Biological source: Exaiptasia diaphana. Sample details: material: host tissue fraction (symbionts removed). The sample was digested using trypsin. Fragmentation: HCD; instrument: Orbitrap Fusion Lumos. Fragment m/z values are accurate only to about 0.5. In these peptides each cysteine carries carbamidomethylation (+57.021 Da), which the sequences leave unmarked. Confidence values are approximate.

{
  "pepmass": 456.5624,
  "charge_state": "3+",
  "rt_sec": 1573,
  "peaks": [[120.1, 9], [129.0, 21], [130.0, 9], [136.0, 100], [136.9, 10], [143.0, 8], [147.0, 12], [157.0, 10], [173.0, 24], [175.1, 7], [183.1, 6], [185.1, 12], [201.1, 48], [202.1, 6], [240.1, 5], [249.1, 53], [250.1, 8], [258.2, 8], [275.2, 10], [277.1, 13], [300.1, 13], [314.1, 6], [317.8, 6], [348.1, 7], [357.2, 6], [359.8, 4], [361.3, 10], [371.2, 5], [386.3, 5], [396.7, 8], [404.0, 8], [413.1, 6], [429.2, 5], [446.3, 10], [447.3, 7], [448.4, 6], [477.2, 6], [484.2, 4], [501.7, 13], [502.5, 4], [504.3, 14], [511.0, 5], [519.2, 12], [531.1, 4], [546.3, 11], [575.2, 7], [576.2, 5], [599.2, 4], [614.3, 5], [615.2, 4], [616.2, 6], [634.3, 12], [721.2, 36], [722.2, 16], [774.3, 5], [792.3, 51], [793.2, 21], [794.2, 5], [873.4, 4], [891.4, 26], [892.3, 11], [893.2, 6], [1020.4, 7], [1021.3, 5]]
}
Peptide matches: {"YLAEVASDDEKK": "almost certain, 99%"}
Share of listed intensity explained: 63%
Protein's organism: Exaiptasia diaphana
Residues whose order the peaks leave open: Y1-L2
Marked peaks:
129.0 y1-H2O
136.0 Y immonium
147.0 y1
249.1 a2
258.2 y2-NH3
275.2 y2
277.1 b2
348.1 b3
361.3 y6++
386.3 y3-H2O
396.7 y7++
404.0 y3
446.3 y8++
477.2 b4
501.7 y9-H2O++
519.2 y4
546.3 y10++
616.2 y5-H2O
634.3 y5
721.2 y6
722.2 y6 iso1
774.3 y7-H2O
792.3 y7
793.2 y7 iso1
873.4 y8-H2O
891.4 y8
892.3 y8 iso1
1020.4 y9
1021.3 y9 iso1